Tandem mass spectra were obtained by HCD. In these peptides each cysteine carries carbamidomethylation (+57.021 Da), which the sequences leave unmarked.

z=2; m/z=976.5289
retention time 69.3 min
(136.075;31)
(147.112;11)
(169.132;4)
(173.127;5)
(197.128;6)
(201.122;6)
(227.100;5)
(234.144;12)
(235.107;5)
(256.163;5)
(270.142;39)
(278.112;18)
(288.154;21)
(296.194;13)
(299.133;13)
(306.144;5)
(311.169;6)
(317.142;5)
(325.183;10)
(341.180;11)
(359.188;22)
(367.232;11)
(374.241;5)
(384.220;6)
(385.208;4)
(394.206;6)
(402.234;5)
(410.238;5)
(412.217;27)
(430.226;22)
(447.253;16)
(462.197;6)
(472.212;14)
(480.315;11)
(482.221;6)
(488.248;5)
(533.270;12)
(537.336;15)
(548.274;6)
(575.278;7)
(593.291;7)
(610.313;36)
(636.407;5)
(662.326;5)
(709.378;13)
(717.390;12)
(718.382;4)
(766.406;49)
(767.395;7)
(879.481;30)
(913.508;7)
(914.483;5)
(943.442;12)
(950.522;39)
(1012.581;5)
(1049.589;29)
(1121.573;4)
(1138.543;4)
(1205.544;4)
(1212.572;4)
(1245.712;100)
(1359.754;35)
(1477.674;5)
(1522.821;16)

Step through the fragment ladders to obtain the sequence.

Converting the precursor at m/z 976.5289 (2+) to neutral mass gives 1951.043 Da.

We read the y series from the C-terminus, starting from water plus a proton (19.018):
y1 147.112: +128.094 = K
y2 234.144: +87.032 = S
y4 447.253: +213.109 = maybe G + R, or N + V; order not shown
y5 610.313: +163.060 = Y
y6 709.378: +99.065 = V
y7 766.406: +57.028 = G
y8 879.481: +113.075 = L/I
y9 950.522: +71.041 = A
y10 1049.589: +99.067 = V
y12 1245.712: +196.123 = maybe P + V; order not shown
y13 1359.754: +114.042 = N
y14 1522.821: +163.067 = Y
Interval from the last y ion to the full peptide (MH+): 429.23 = a gap, left open

b series | from N-terminus | start H+ (1.007):
b 288.154: +287.147 = maybe M + R, or T + W; order not shown
b 359.188: +71.034 = A
b 430.226: +71.038 = A
b 593.291: +163.065 = Y

From these steps alone: [287.147]AAYN[196.123]VALGVY[213.109]SK. Each L may be isoleucine.

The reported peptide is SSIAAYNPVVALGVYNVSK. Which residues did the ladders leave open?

SSI weighs 287.148, for the gap of 287.147.
PV weighs 196.121, for the gap of 196.123.
NV weighs 213.111, for the gap of 213.109.
The whole peptide comes to 1951.041 Da, against 1951.043 measured.

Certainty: high
Assigned peaks: 136.075 Y immonium, 147.112 y1, 169.132 int PV-28, 173.127 int SI-28, 197.128 int PV, 201.122 int SI, 234.144 y2, 235.107 int AY, 256.163 int IAA, 270.142 b3-18, 278.112 int YN, 288.154 b3, 296.194 int PVV, 306.144 int AAY, 311.169 int NPV, 341.180 b4-18, 359.188 b4, 367.232 int PVVA, 402.234 a5, 410.238 int NPVV, 412.217 b5-18, 430.226 b5, 447.253 y4, 480.315 int PVVAL, 537.336 int PVVALG, 575.278 b6-18, 593.291 b6, 610.313 y5, 709.378 y6, 766.406 y7, 879.481 y8, 950.522 y9, 1049.589 y10, 1245.712 y12, 1359.754 y13, 1522.821 y14